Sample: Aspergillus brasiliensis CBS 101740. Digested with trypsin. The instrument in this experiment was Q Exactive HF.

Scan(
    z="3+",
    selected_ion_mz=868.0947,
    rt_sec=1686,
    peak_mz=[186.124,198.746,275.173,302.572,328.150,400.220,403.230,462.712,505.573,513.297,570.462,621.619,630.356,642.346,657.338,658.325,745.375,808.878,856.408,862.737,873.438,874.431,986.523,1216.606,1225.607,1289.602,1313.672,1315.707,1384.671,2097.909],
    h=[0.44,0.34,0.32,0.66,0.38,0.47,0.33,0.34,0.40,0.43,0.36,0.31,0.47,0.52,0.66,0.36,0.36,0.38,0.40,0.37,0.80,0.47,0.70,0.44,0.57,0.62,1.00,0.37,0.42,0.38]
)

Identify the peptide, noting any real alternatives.
VGKDIEGM(ox)KDEAPTELQDQVQQK (0.99)

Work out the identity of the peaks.
186.124 → internal-GK
275.173 → y2
328.150 → internal-PTE
400.220 → b4
403.230 → y3
513.297 → b5
630.356 → y5
642.346 → b6
657.338 → y11^2
745.375 → y6
808.878 → b15^2
856.408 → y7-NH3
873.438 → y7
986.523 → y8
1216.606 → y10
1225.607 → b12-CH4SO
1289.602 → b12
1313.672 → y11